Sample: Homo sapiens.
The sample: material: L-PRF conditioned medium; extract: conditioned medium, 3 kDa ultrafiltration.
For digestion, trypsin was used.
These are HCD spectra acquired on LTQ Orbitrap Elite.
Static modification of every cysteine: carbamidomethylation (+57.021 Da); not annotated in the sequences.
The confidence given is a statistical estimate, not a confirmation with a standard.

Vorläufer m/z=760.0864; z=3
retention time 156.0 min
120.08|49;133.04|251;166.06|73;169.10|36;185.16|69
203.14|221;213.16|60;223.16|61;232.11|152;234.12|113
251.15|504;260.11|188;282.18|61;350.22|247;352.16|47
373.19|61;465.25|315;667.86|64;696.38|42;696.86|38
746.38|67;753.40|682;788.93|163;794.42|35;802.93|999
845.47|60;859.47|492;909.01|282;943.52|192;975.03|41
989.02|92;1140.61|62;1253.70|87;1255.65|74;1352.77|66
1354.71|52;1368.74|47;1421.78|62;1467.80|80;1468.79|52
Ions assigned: 120.08 F immonium; 133.04 C(cam) immonium; 185.16 internal-VL-CO; 203.14 y2; 213.16 internal-VL; 223.16 a2; 232.11 internal-VC-CO; 251.15 b2; 260.11 internal-VC; 350.22 b3; 352.16 internal-HVD; 373.19 internal-LVC; 465.25 b4; 667.86 b11++; 696.38 b12++; 753.40 b13++; 794.42 b14-NH3++; 802.93 b14++; 859.47 b15++; 909.01 b16++; 989.02 b17++
Peptide call: LHVDPENFRLLGNVLVCVLA (0.99)
Modified residues: only the fixed ones; Elemental formula: C103H168N28O28S; Precursor error: +3.1 ppm; Matched intensity: 77%; Cleavages seen: 11 of 19; Observed mass: 2277.237 Da; Order taken from the database: L1-H2, P5-L11, L19-A20